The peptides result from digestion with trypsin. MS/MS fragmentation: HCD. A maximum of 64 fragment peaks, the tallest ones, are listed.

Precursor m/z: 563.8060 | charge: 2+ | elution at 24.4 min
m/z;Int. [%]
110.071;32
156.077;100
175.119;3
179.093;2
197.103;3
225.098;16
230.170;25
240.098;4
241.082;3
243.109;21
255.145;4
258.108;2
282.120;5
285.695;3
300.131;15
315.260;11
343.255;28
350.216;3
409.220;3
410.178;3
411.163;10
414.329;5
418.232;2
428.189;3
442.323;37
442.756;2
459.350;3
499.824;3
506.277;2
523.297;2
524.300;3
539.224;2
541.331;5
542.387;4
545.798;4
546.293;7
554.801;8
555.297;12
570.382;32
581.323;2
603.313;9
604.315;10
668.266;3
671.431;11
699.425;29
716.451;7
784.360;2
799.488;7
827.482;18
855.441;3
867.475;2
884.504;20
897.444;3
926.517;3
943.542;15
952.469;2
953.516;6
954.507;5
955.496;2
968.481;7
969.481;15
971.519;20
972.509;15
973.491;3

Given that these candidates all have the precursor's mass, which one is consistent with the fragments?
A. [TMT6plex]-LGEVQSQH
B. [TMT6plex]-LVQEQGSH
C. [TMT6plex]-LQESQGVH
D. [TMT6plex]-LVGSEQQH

[TMT6plex]-LVQEQGSH, option B. Matched b and y ion counts: 4 for A, 11 for B, 5 for C and 5 for D.

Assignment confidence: almost certain, 99%
Identified fragments:
m/z 110.07: immonium H
m/z 156.08: y1
m/z 225.10: y2-H2O
m/z 230.17: tag ion
m/z 240.10: QE-H2O internal
m/z 243.11: y2
m/z 258.11: QE internal
m/z 282.12: y3-H2O
m/z 300.13: y3
m/z 315.26: a1
m/z 343.26: b1
m/z 410.18: y4-H2O
m/z 411.16: y4-NH3
m/z 414.33: a2
m/z 428.19: y4
m/z 442.32: b2
m/z 539.22: y5-H2O
m/z 542.39: a3
m/z 554.80: precursor-H2O++
m/z 555.30: precursor-NH3++
m/z 570.38: b3
m/z 668.27: y6-NH3
m/z 671.43: a4
m/z 699.43: b4
m/z 784.36: y7
m/z 799.49: a5
m/z 827.48: b5
m/z 867.48: b6-NH3
m/z 884.50: b6
m/z 954.51: b7-NH3